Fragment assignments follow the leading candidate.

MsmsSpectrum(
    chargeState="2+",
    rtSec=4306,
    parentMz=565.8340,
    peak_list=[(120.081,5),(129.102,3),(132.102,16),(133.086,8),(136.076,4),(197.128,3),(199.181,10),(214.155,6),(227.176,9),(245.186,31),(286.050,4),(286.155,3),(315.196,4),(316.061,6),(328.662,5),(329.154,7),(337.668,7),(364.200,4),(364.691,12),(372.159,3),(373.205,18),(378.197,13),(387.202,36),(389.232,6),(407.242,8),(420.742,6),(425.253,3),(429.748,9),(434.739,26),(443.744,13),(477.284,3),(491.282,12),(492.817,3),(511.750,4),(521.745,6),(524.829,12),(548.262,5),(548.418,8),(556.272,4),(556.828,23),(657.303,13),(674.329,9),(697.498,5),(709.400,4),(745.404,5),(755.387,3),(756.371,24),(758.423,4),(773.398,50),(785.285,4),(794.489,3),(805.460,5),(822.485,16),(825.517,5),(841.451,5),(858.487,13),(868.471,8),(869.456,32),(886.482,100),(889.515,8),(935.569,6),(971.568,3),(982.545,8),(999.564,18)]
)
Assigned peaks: 132.102 (y(1)), 214.155 (a(2)), 227.176 (y(2)-H2O), 245.186 (y(2)), 328.662 (b(5)-H2O²⁺), 329.154 (b(5)-NH3²⁺), 337.668 (b(5)²⁺), 372.159 (b(3)-NH3), 378.197 (b(6)-H2O²⁺), 387.202 (b(6)²⁺), 434.739 (b(7)-H2O²⁺), 443.744 (b(7)²⁺), 491.282 (b(8)-H2O²⁺), 556.828 (p-H2O²⁺), 657.303 (b(5)-NH3), 674.329 (b(5)), 709.400 (b(6)-CH4SO), 745.404 (a(6)), 755.387 (b(6)-H2O), 756.371 (b(6)-NH3), 773.398 (b(6)), 822.485 (b(7)-CH4SO), 825.517 (y(7)-CH4SO), 858.487 (a(7)), 868.471 (b(7)-H2O), 869.456 (b(7)-NH3), 886.482 (b(7)), 889.515 (y(7)), 935.569 (b(8)-CH4SO), 971.568 (a(8)), 982.545 (b(8)-NH3), 999.564 (b(8))
Likeliest peptide: QLM[Oxidation]REVLLL
Conf.: 99%
Calculated monoisotopic mass: 1129.6529 Da
Precursor error: +0.5 ppm
Matched intensity: 74%
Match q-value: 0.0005
Taxon: Homo sapiens

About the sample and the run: Sampled organism(s): Homo sapiens. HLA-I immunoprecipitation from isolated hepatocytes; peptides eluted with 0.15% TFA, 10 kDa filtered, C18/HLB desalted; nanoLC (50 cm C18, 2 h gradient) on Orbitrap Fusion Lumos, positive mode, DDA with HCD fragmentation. No protease was used to prepare these peptides. Spectra from Orbitrap Fusion Lumos, fragmentation method HCD.